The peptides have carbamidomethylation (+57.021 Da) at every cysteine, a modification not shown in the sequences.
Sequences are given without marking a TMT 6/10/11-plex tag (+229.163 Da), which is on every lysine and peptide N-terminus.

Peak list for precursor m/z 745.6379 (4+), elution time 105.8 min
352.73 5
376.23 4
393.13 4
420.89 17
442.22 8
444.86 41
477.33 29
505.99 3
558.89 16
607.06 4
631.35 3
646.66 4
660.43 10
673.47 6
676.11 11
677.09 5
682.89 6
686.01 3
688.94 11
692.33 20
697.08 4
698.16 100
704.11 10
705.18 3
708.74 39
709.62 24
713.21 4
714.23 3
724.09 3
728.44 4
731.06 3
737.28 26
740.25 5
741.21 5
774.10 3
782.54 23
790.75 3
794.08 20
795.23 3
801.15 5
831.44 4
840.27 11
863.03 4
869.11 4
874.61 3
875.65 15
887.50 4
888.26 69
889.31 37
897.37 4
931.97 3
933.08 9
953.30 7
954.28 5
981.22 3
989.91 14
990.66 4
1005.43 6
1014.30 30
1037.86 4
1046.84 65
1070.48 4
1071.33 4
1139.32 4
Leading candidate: GPVEEVLYDNAGLYDNLPSPTIFAR - 99%
Modified residues: only the fixed ones
Chemical formula: C133[13C]4H208N31[15N]O42
Monoisotopic mass: 2978.5228 Da
Precursor mass error: -0.1 ppm
Intensity explained: 57%
Cleavages seen: 13 of 24
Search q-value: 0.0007
Protein: Actin filament associated protein 1 (Afap1, A0A1D5RLL0)
Residues: 54-78
Protein's organism: Mus musculus
Marked peaks: y3 (393.13), y8++ (444.86), b7++ (477.33), y4 (505.99), y5 (607.06), y6 (704.11), y6 iso1 (705.18), b11++ (708.74), b12++ (737.28), y14++ (782.54), b13++ (794.08), b6 (840.27), b14++ (875.65), y8 (888.26), y8 iso1 (889.31), b15++ (933.08), b7 (953.30), b7 iso1 (954.28), b16++ (989.91), y18++ (1014.30), b17++ (1046.84), y19++ (1070.48)

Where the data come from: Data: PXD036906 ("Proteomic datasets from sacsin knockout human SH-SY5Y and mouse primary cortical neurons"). Material from Mus musculus was analysed. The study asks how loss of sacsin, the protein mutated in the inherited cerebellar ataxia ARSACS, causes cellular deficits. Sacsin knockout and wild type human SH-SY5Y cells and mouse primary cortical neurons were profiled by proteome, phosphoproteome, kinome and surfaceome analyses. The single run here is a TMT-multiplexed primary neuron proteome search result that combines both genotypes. Proteolytic enzyme: trypsin. Tandem mass spectra were obtained by CID. Fragment tolerance: 0.5 m/z.